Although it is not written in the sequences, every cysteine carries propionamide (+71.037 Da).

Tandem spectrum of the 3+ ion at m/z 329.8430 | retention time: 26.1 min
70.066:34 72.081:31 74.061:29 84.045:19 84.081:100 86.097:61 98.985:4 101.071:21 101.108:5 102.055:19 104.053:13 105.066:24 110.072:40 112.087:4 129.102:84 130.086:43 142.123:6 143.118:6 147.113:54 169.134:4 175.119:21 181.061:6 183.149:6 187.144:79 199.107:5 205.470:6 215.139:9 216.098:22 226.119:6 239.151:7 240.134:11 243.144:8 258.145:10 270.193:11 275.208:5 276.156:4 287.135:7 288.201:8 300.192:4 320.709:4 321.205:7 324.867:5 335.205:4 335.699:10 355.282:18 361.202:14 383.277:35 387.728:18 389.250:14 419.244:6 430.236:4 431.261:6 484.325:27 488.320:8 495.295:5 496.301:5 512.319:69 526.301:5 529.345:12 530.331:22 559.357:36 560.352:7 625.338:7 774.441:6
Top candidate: GAHPEAHLR
Estimated confidence: more likely than not, 75%
Marked peaks:
| m/z | ion |
|---|---|
| 86.10 | L/I immonium |
| 110.07 | H immonium |
| 70.07 | P immonium |
| 101.07 | a2 |
| 175.12 | y1 |
| 84.05 | E-H2O immonium |
| 102.06 | E immonium |
| 270.19 | y2-H2O |
| 288.20 | y2 |
| 625.34 | y5 |
| 496.30 | y4 |
| 430.24 | y7 2+ |
| 112.09 | R-NH3 immonium |

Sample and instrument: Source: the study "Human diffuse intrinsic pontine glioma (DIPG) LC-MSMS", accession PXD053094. This one is from Homo sapiens. Sample details: material: anti-Flag immunoprecipitate from whole-cell lysate; extract: Flag affinity pull-down, SDS-PAGE gel bands. Proteolytic enzyme: trypsin. Peptides were fragmented with HCD and the spectra were recorded on Q Exactive HF.